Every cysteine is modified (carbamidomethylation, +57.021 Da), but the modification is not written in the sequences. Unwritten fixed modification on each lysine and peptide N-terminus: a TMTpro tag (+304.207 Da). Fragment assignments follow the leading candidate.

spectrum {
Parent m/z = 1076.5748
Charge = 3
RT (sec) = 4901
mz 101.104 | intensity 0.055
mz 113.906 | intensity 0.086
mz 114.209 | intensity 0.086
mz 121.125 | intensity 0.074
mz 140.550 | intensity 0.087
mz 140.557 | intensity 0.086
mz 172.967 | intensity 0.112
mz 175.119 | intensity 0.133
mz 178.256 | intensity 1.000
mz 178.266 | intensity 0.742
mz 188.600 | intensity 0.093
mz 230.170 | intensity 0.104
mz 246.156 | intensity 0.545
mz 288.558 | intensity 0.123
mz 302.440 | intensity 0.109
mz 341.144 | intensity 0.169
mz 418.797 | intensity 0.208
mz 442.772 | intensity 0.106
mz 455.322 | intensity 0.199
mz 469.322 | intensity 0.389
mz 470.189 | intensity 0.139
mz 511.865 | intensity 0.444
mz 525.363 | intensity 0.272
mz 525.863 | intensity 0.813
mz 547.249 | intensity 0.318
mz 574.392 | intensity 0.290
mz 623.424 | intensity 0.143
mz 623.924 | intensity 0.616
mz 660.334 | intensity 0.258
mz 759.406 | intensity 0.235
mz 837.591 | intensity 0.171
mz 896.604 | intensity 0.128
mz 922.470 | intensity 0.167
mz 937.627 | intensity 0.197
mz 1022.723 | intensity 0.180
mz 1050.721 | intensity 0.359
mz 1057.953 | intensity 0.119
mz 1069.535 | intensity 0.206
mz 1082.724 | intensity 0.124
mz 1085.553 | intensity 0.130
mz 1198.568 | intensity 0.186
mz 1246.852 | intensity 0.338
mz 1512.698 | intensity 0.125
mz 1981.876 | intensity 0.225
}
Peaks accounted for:
| m/z | ion |
|---|---|
| 175.119 | y1 +R |
| 246.156 | y2 +A |
| 547.249 | y5 +GED |
| 660.334 | y6 +L |
| 759.406 | y7 +V |
| 922.470 | y8 +Y |
| 1069.535 | y9 +F |
| 1198.568 | y10 +E |
| 1512.698 | y13 +GQE |
| 1981.876 | y17 |
| 418.797 | b2++ +KV |
| 937.627 | b3 +T |
| 469.322 | b3++ |
| 1050.721 | b4 +L |
| 525.863 | b4++ |
| 574.392 | b5++ +P |
| 1246.852 | b6 +V |
| 623.924 | b6++ |
| 1022.723 | a4 |
| 341.144 | internal PDQ |
| 470.189 | internal PDQE |
Proposed sequence: KVTLPVPDQEGQEEFYVLGEDAR
Estimated probability: 0.99
Formula: C132[13C]14H229N31[15N]4O46
Calculated mass: 3226.7007 Da
Explained intensity: 57%
Bond coverage: 14 of 22
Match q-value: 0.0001
Protein's organism: Mus musculus
Order not shown by the fragments: K1-V2, P7-E10, G11-E13, G19-D21

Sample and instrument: Sample organism: Mus musculus. Sample details: material: heart. Proteolytic enzyme: trypsin. MS2 spectra: HCD, acquired on Orbitrap Fusion Lumos.